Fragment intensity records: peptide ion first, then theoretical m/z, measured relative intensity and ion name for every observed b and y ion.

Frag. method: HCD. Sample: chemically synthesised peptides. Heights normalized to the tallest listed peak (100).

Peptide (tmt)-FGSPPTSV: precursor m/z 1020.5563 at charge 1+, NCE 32
500.271;100 <y5>
521.292;78 <b3>
434.260;22 <b2>
377.239;18 <b1>
403.219;13 <y4>
816.445;10 <b6>
903.477;8 <b7>
205.118;2 <y2>
587.304;2 <y6>
618.345;2 <b4>

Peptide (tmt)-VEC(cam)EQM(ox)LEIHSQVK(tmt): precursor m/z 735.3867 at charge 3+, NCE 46
875.413;100 <b5>
376.276;99 <y1>
747.354;97 <b4>
458.281;92 <b2>
690.435;89 <y4>
618.312;76 <b3>
475.344;57 <y2>
329.239;49 <b1>
603.403;35 <y3>
827.494;20 <y5>
1022.448;11 <b6>
414.250;9 <y5^2>
535.314;2 <y7^2>
1069.620;2 <y7>
1135.532;2 <b7>
1264.575;2 <b8>

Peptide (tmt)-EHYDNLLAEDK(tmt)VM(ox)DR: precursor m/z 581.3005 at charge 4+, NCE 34
444.706;100 <b5^2>
387.685;56 <b4^2>
604.811;54 <y8^2>
496.272;41 <b2>
661.353;38 <y9^2>
501.248;34 <b6^2>
447.257;13 <y5^2>
569.292;13 <y7^2>
175.119;12 <y1>
359.213;10 <b1>
248.639;9 <b2^2>
774.916;7 <y11^2>
504.771;6 <y6^2>
717.895;6 <y10^2>
888.405;6 <b5>
330.171;5 <b3^2>
774.362;4 <b4>
832.430;4 <y12^2>
557.790;3 <b7^2>
659.335;3 <b3>
596.317;2 <b11^3>
1001.489;2 <b6>
290.146;1 <y2>

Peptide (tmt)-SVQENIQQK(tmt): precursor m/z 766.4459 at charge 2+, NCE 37
317.202;100 <b1>
787.415;89 <b5>
376.276;86 <y1>
632.393;79 <y3>
416.271;73 <b2>
504.334;71 <y2>
673.372;55 <b4>
544.329;53 <b3>
900.499;49 <b6>
859.520;38 <y5>
1028.557;37 <b7>
988.562;29 <y6>
1116.621;29 <y7>
745.477;28 <y4>
1156.616;18 <b8>
1215.689;13 <y8>

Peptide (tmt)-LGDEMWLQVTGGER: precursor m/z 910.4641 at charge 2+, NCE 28
515.303;100 <b3>
343.254;39 <b1>
175.119;35 <y1>
1305.626;32 <y11>
644.345;25 <b4>
775.386;21 <b5>
961.465;18 <b6>
519.252;14 <y5>
746.379;13 <y7>
1074.549;13 <b7>
859.463;12 <y8>
1176.583;12 <y10>
418.204;11 <y4>
1045.542;11 <y9>
1477.674;11 <y13>
1202.608;10 <b8>
400.276;8 <b2>
1301.676;8 <b9>
618.321;7 <y6>
1402.724;4 <b10>
1645.809;4 <b13>
361.183;3 <y3>
304.162;2 <y2>
1420.653;2 <y12>

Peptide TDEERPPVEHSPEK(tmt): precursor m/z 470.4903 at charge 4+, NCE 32
602.371;100 <y3>
301.689;53 <y3^2>
593.302;41 <y13^3>
554.960;37 <y12^3>
689.403;33 <y4>
217.082;30 <b2>
505.318;24 <y2>
376.276;23 <y1>
511.946;16 <y11^3>
345.205;13 <y4^2>
413.735;9 <y5^2>
624.843;9 <y9^2>
1053.485;8 <b9>
468.931;6 <y10^3>
924.442;4 <b8>

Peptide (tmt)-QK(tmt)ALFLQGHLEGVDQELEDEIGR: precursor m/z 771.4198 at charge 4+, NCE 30
494.638;100 <b9^3>
594.354;98 <b12^3>
575.347;89 <b11^3>
672.924;89 <b8^2>
665.719;77 <b14^3>
751.419;74 <b16^3>
1203.549;69 <y10>
741.453;57 <b9^2>
831.421;57 <y7>
718.337;48 <y6>
532.333;44 <b10^3>
1359.639;39 <y12>
627.377;37 <b13^3>
1088.522;37 <y9>
589.294;36 <y5>
708.405;36 <b15^3>
644.413;34 <b7^2>
960.463;33 <y8>
1488.681;24 <y13>
474.267;21 <y4>
523.842;20 <b5^2>
580.384;18 <b6^2>
232.140;16 <y2>
862.517;16 <b11^2>
1302.617;14 <y11>
345.224;13 <y3>
450.308;13 <b4^2>
940.562;13 <b13^2>
998.075;13 <b14^2>
789.114;12 <b17^3>
891.027;12 <b12^2>
797.995;10 <b10^2>
913.485;8 <b20^3>
1126.626;8 <b16^2>
175.119;7 <y1>
832.128;7 <b18^3>
870.471;7 <b19^3>
120.081;6 <Imm-F>
962.456;6 <y17^2>
393.766;4 <b3^2>
358.247;3 <b2^2>

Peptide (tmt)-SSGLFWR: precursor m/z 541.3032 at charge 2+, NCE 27
721.408;100 <b5>
175.119;88 <y1>
574.340;47 <b4>
907.488;31 <b6>
765.404;15 <y6>
317.202;14 <b1>
404.234;9 <b2>
461.256;9 <b3>
678.372;7 <y5>
361.198;6 <y2>
508.267;4 <y3>

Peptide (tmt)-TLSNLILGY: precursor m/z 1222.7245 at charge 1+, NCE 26
871.545;100 <b6>
984.629;88 <b7>
758.461;52 <b5>
1041.651;29 <b8>
645.377;15 <b4>
444.302;7 <b2>
531.334;7 <b3>
331.218;3 <b1>

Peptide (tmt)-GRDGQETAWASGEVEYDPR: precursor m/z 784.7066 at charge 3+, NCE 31
272.172;100 <y2>
1040.974;82 <b17^2>
787.873;9 <b13^2>
901.929;7 <b15^2>
175.119;5 <y1>
615.807;5 <b9^2>
651.325;5 <b10^2>
837.408;5 <b14^2>
522.767;4 <b8^2>
558.320;4 <b3>
694.841;4 <b11^2>
1044.527;4 <b8>
1051.469;4 <y9>
723.352;2 <b12^2>
964.437;2 <y8>
983.461;2 <b16^2>
1122.506;2 <y10>
1301.644;2 <b10>

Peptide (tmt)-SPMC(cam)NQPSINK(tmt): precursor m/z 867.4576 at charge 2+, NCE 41
787.488;100 <y5>
317.202;98 <b1>
490.319;71 <y2>
376.276;58 <y1>
819.369;38 <b5>
545.295;31 <b3>
947.428;28 <b6>
705.326;25 <b4>
603.403;20 <y3>
690.435;19 <y4>
414.255;6 <b2>
1131.512;6 <b8>
915.546;4 <y6>
1029.589;4 <y7>
1417.713;4 <y10>
1189.620;3 <y8>
394.247;2 <y5^2>
1244.596;2 <b9>
1044.480;1 <b7>